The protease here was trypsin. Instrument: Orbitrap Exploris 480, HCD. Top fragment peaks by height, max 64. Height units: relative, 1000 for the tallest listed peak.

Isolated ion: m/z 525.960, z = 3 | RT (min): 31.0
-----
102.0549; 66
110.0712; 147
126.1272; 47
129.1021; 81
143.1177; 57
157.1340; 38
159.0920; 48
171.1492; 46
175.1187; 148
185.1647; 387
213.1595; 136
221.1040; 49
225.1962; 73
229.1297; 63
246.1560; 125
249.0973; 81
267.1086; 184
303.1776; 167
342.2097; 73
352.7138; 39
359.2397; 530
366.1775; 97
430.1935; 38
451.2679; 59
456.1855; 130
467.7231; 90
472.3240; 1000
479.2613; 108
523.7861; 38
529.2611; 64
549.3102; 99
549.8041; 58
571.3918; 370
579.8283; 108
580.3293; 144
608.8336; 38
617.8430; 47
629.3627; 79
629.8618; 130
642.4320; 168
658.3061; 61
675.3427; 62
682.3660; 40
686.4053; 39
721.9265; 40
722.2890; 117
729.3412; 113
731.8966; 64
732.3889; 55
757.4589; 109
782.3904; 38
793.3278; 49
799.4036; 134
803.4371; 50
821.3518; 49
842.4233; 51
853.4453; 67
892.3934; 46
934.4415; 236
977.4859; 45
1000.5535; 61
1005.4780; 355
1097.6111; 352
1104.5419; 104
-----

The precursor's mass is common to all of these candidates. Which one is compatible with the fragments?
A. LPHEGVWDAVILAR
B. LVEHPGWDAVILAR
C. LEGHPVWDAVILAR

B, i.e. LVEHPGWDAVILAR.

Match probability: 0.99
Fragment matches: 472.32 is y4 | 359.24 is y3 | 185.16 is a2 | 571.39 is y5 | 1005.48 is b9 | 1097.61 is y10 | 934.44 is b8 | 267.11 is internal-EH | 642.43 is y6 | 175.12 is y1 | 110.07 is immonium H | 213.16 is b2 | 456.19 is internal-PGWD | 246.16 is y2 | 757.46 is y7 | 479.26 is b4 | 1104.54 is b10 | 549.31 is y10^2 | 366.18 is internal-VEH | 467.72 is b8^2 | 249.10 is internal-EH-H2O | 342.21 is y3-NH3 | 102.05 is immonium E | 731.90 is y13^2 | 229.13 is y2-NH3 | 1000.55 is y9 | 451.27 is a4 | 159.09 is immonium W | 617.84 is y11^2 | 977.49 is a9 | 682.37 is y12^2 | 608.83 is y11-H2O^2
Further peaks fit a co-eluting peptide: KGDEVEAIVLEIKKEDQR (4+), giving 303.18 is y2 | 430.19 is b4 | 529.26 is b5 | 658.31 is b6 | 675.34 is y5 | 729.34 is b7 | 803.44 is y6 | 842.42 is b8